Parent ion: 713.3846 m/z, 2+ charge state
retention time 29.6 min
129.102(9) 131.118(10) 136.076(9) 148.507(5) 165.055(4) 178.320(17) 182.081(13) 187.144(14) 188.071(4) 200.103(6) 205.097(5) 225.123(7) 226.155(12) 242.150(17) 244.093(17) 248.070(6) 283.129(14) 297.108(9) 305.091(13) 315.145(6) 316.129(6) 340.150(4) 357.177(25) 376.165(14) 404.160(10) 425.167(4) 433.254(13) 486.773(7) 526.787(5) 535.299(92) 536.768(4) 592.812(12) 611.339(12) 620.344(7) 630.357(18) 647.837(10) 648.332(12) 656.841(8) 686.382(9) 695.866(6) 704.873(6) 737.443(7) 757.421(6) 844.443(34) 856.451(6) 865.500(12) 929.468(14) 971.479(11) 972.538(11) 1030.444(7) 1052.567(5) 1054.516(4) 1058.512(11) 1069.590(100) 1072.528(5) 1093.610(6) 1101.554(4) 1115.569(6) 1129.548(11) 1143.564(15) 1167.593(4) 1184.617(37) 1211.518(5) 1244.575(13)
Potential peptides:
1) IQDPKGNRIAQW [99%]
Modified residues: none; Elemental formula: C63H100N20O18; Share of listed intensity explained: 57%; Protein match: Alpha-2-macroglobulin (A2M, P01023); Taxon: Homo sapiens; Stretches of unproven order: G6-A10
Peaks accounted for: internal AQ (200.103), y1 (205.097), b2-NH3 (225.123), internal PK (226.155), b2 (242.150), internal QD (244.093), y2-H2O (315.145), y2-NH3 (316.129), b3-NH3 (340.150), b3 (357.177), y8++ (486.773), y9-NH3++ (526.787), y9++ (535.299), y10++ (592.812), b11++ (611.339), y11-H2O++ (647.837), y11-NH3++ (648.332), y11++ (656.841), precursor-NH3++ (704.873), y7 (844.443), y8 (972.538), y9-NH3 (1052.567), y9 (1069.590), b10 (1093.610), y10-NH3 (1167.593), y10 (1184.617)

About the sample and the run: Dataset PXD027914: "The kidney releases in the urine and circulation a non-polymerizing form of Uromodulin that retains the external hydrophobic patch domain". This one is from Homo sapiens. Sample details: method: Orbitrap Fusion Lumos, chymotrypsin digest, EThcD. Enzyme used for proteolysis: chymotrypsin. Fragmentation by HCD.